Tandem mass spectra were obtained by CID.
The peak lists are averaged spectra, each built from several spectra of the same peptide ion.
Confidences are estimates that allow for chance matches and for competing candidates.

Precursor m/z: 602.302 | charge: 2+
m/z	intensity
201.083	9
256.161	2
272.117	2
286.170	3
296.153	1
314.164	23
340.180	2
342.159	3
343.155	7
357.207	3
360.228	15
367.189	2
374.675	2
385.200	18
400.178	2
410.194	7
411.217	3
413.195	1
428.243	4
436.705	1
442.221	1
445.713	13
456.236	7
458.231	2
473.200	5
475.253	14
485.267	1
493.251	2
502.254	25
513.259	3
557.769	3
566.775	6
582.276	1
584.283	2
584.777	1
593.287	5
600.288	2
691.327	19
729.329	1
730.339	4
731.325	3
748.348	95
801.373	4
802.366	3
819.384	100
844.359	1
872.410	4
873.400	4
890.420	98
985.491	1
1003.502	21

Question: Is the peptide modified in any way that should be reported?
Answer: Yes, the peptide carries deamidation on N9.

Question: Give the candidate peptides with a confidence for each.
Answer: AEIAAGSEN(+0.98)GKR, probability 99%

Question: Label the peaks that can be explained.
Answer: 819.384 [y8], 890.420 [y9], 748.348 [y7], 502.254 [y10²⁺], 314.164 [b3], 1003.502 [y10], 691.327 [y6], 385.200 [b4], 360.228 [y3], 475.253 [y4], 445.713 [y9²⁺], 201.083 [b2], 456.236 [b5], 410.194 [y8²⁺], 566.775 [y11²⁺], 593.287 [precursor-H2O²⁺], 801.373 [y8-H2O], 428.243 [a5], 872.410 [y9-H2O], 730.339 [y7-H2O], 873.400 [y9-NH3], 731.325 [y7-NH3], 357.207 [a4], 557.769 [y11-H2O²⁺], 286.170 [a3], 802.366 [y8-NH3], 513.259 [b6], 458.231 [y4-NH3], 374.675 [y7²⁺], 493.251 [y10-H2O²⁺], 256.161 [int(IAA)], 600.288 [b7], 367.189 [b4-H2O], 296.153 [b3-H2O], 844.359 [b9], 729.329 [b8], 582.276 [b7-H2O], 985.491 [y10-H2O], 485.267 [a6], 436.705 [y9-H2O²⁺]

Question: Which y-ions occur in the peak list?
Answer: y3, y4, y6, y7, y8, y9, y10 and y11.

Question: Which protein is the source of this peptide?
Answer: Adenylate kinase, chloroplastic (ADK1, P43188), residues 42 to 53.

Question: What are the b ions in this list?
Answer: b2, b3, b4, b5, b6, b7, b8 and b9.